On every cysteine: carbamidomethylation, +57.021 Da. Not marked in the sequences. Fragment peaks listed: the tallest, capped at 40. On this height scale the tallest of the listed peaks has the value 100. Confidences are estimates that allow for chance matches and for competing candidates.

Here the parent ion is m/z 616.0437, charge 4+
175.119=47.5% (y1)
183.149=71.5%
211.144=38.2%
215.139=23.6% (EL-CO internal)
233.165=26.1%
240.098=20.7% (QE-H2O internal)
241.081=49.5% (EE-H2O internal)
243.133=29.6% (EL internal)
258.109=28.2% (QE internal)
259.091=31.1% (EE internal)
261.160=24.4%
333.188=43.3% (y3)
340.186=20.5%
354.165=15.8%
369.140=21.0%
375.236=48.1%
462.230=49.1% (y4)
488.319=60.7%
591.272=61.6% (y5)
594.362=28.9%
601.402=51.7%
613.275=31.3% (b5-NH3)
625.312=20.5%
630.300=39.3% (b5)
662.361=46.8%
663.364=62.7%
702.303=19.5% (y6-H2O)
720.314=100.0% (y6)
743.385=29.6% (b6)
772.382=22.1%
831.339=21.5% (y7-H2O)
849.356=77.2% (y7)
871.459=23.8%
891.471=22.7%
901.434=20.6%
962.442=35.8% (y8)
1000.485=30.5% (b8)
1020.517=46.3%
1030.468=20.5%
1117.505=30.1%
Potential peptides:
- KMQQNIQELEEQLEEEESAR | 99%
Modifications: none | Formula: C100H165N29O41S | Monoisotopic mass: 2460.1438 Da | Explained intensity: 52% | Source protein: Myosin-9 (Myh9, Q8VDD5) | Location: 940-959 | Measured neutral mass: 2460.146 Da | Order not shown by the fragments: K1-N5, Q7-E8, L9-Q12, S18-A19

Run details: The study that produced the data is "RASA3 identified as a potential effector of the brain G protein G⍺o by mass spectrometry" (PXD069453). Sampled organism(s): Mus musculus. Recorded for this sample: material: whole brain lysate immunoprecipitate; treatment: anti-Gαo IP, GTPγS; dose: 100 µM nucleotide; extract: gel plug in-gel tryptic digest. The proteins were cleaved with trypsin. Mass spectrometer: Q Exactive Plus.